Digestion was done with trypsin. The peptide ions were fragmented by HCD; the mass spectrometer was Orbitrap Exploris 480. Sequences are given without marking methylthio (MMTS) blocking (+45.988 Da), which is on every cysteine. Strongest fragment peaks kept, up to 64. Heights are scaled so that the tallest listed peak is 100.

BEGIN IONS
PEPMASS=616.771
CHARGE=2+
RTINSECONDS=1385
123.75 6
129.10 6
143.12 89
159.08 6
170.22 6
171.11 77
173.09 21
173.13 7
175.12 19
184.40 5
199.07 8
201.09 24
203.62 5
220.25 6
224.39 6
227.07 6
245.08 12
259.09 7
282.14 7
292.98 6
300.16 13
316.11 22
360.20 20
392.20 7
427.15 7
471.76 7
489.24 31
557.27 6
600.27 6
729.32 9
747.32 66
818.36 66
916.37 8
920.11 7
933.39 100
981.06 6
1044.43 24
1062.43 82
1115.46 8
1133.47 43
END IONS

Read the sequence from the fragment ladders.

The neutral mass of the precursor (m/z 616.771, 2+) is 1231.527 Da.

Beginning at water plus a proton (19.018), read the y ions from the C-terminus:
y1 175.12: +156.10 = R
y3 360.20: +185.08 = possibly A + N, or G + Q (order not shown)
y4 489.24: +129.04 = E
y6 747.32: +258.08 = perhaps E + E
y7 818.36: +71.04 = A
y8 933.39: +115.03 = D
y9 1062.43: +129.04 = E
y10 1133.47: +71.04 = A
Gap from the last y ion to MH+: 99.06 = V

Beginning at a proton (1.007), read the b ions from the N-terminus:
b2 171.11: +170.10 = possibly A + V, or G + L/I (order not shown)
b3 300.16: +129.05 = E

Sequence with mass gaps: VAEDA[258.08 Da]E[185.08 Da]R.

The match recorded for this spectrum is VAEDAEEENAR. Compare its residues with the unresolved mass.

The gap of 258.08 is EE, calculated 258.085.
The gap of 185.08 is NA, calculated 185.080.
Calculated mass 1231.532 Da; observed 1231.527 Da.

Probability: 99%
Interpreted peaks:
| m/z | ion |
|---|---|
| 933.39 | y8 |
| 143.12 | a2 |
| 1062.43 | y9 |
| 171.11 | b2 |
| 818.36 | y7 |
| 747.32 | y6 |
| 1133.47 | y10 |
| 489.24 | y4 |
| 1044.43 | y9-H2O |
| 201.09 | internal AE |
| 316.11 | internal AED |
| 173.09 | internal AE-CO |
| 360.20 | y3 |
| 175.12 | y1 |
| 300.16 | b3 |
| 245.08 | internal ED |
| 729.32 | y6-H2O |
| 1115.46 | y10-H2O |
| 282.14 | b3-H2O |
| 259.09 | internal EE |
| 227.07 | internal ED-H2O |
| 600.27 | y5-H2O |